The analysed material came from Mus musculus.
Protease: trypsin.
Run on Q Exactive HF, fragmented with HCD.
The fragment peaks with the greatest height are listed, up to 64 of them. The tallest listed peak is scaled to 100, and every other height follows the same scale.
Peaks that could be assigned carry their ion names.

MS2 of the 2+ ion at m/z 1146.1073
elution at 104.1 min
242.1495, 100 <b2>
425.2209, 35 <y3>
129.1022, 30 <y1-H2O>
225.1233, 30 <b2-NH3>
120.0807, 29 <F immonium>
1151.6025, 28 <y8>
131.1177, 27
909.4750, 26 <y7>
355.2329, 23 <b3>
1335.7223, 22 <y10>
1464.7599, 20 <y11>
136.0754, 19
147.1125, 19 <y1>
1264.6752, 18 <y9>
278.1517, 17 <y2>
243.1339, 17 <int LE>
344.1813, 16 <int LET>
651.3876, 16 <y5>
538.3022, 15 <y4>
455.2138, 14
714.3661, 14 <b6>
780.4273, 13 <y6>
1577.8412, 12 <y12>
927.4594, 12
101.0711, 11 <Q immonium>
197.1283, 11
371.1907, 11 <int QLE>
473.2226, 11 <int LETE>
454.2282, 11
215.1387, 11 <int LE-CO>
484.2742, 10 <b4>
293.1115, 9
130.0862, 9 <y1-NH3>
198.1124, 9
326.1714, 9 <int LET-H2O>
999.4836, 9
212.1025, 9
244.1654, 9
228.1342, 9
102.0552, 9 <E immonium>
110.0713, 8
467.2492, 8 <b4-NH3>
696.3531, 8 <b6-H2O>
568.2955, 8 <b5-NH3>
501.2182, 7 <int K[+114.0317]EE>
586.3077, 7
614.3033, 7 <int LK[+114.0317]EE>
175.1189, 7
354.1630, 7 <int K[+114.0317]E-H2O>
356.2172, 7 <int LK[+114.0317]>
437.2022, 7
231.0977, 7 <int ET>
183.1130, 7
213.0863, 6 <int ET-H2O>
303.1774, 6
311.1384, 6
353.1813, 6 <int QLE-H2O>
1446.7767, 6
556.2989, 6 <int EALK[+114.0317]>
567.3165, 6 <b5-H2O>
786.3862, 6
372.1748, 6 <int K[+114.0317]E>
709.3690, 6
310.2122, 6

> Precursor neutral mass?
The expression (m/z − 1.00728) × 2 evaluates to 2290.200 Da.

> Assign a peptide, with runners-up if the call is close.
1. LQLETEIEALK[+114.0317]EELLFMK | 0.90

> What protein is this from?
Keratin, type I cytoskeletal 18 (Krt18, P05784), residues 190 to 207.